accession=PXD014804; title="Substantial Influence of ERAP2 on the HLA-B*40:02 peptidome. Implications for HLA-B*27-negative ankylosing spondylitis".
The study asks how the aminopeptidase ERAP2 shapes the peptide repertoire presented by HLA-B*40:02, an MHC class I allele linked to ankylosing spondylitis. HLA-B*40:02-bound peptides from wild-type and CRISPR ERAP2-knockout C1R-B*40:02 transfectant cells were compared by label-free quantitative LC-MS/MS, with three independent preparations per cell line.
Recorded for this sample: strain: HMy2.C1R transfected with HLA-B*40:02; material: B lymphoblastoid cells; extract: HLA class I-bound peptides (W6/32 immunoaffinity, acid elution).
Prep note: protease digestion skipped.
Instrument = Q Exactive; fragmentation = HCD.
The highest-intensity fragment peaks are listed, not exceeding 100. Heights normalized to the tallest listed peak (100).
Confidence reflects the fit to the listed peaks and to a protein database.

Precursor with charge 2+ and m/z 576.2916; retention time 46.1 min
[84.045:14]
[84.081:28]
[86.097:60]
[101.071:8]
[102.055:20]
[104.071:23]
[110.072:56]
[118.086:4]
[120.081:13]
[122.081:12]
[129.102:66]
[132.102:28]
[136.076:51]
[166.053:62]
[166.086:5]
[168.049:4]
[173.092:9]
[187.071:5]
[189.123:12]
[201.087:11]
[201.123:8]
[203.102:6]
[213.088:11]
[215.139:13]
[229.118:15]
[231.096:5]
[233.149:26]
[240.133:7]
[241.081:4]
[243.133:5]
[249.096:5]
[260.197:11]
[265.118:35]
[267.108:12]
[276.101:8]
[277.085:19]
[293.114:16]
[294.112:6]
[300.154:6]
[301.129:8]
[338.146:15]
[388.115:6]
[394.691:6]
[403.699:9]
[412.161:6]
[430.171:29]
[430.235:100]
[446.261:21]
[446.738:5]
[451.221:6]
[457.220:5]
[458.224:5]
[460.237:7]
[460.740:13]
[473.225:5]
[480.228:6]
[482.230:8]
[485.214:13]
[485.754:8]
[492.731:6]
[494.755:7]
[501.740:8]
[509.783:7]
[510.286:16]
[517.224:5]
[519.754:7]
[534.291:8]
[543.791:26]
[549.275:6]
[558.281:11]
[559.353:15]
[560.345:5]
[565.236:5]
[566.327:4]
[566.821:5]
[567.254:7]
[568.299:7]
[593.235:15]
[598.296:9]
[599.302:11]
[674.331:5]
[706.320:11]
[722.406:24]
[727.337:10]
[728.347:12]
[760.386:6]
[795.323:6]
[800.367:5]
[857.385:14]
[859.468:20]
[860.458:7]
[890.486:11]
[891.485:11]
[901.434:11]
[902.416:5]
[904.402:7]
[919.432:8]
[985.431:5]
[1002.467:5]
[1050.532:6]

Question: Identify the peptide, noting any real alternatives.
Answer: YEHYIKEGL, 99%

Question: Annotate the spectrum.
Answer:
  84.045 E-H2O immonium
  84.081 K-NH3 immonium
  86.097 L/I immonium
  102.055 E immonium
  110.072 H immonium
  132.102 y1
  136.076 Y immonium
  189.123 y2
  265.118 a2
  293.114 b2
  300.154 y3-H2O
  412.161 b3-H2O
  430.171 b3
  430.235 y7++
  446.261 y4
  473.225 b7-H2O++
  482.230 b7++
  485.754 y8-H2O++
  494.755 y8++
  501.740 b8-H2O++
  534.291 internal YIKE
  565.236 a4
  593.235 b4
  706.320 b5
  722.406 y6
  859.468 y7
  1002.467 b8-H2O

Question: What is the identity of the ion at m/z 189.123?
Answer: m/z 189.123, ion y2, the last 2 residues (GL), charge 1+.

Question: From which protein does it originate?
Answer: Probable ATP-dependent RNA helicase DDX20 (DDX20, Q9UHI6), residues 598 to 606.

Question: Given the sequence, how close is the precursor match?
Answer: The mass error is +2.4 ppm, as the calculated m/z is 576.2902.